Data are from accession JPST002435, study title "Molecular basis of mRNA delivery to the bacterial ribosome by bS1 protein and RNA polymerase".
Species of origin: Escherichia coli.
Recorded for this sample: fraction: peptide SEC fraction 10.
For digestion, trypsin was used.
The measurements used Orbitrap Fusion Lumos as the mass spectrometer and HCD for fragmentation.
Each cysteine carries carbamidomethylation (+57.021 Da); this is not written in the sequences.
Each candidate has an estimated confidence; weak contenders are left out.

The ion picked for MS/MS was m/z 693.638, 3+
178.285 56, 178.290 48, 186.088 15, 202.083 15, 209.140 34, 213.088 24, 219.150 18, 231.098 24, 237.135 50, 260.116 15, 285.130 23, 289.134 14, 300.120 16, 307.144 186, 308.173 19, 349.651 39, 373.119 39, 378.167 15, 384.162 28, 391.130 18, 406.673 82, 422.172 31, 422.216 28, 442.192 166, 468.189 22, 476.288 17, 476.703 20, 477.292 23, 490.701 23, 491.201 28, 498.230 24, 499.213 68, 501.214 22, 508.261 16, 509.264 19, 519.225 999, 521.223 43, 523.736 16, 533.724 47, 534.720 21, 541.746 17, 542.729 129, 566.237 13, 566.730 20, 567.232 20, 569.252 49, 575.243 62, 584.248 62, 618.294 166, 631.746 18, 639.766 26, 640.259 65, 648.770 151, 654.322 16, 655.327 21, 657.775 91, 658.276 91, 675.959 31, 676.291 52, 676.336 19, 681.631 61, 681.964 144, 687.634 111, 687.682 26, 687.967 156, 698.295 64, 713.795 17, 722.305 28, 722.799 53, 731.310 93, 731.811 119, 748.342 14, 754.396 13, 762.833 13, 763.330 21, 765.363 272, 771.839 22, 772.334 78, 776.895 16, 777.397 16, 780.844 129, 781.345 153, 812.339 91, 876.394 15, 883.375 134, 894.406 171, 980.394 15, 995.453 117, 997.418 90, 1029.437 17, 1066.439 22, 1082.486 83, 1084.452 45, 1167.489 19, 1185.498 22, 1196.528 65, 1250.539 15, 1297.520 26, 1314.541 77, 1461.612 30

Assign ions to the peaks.
307.144 y2 +CK | 422.172 y3 +D | 519.225 y4 +P | 260.116 y4(2+) | 618.294 y5 +V | 765.363 y6 +F | 894.406 y7 +E | 995.453 y8 +T | 498.230 y8(2+) | 1082.486 y9 +S | 541.746 y9(2+) | 1196.528 y10 +N | 237.135 b2 +HV | 308.173 b3 +A | 422.216 b4 +N | 569.252 b5 +M(ox) | 285.130 b5(2+) | 698.295 b6 +E | 349.651 b6(2+) | 812.339 b7 +N | 406.673 b7(2+) | 883.375 b8 +A | 442.192 b8(2+) | 997.418 b9 +N | 499.213 b9(2+) | 1084.452 b10 +S | 542.729 b10(2+) | 1185.498 b11 +T | 1314.541 b12 +E | 657.775 b12(2+) | 1461.612 b13 +F | 731.310 b13(2+) | 780.844 b14(2+) +V | 289.134 y2-18 | 501.214 y4-18 | 748.342 y6-17 | 876.394 y7-18 | 1250.539 y11-17 | 980.394 b9-17 | 490.701 b9-17(2+) | 1066.439 b10-18 | 533.724 b10-18(2+) | 1167.489 b11-18 | 584.248 b11-18(2+) | 1297.520 b12-17 | 648.770 b12-18(2+) | 722.305 b13-18(2+) | 722.799 b13-17(2+) | 771.839 b14-18(2+) | 772.334 b14-17(2+) | 209.140 a2 | 687.634 p-18(3+) | 687.967 p-17(3+) | 186.088 internal AN | 202.083 internal NS | 213.088 internal PD | 231.098 internal TE | 373.119 internal PDC | 378.167 internal TEF | 391.130 internal NM(ox)E | 491.201 b9-17(2+) 13C | 658.276 b12(2+) 13C | 731.811 b13(2+) 13C | 781.345 b14(2+) 13C

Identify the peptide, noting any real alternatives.
HVANM(ox)ENANSTEFVPDCK
Chance of being right: 0.99

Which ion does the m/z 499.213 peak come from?
At m/z 499.213 the ion is b9(2+), which denotes the first 9 residues (HVANMENAN), charge 2+.

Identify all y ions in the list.
y2, y3, y4, y5, y6, y7, y8, y9 and y10.

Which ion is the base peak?
The ion observed at m/z 519.225 is y4. It represents the last 4 residues (PDCK), charge 1+.

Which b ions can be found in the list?
b2, b3, b4, b5, b6, b7, b8, b9, b10, b11, b12, b13 and b14.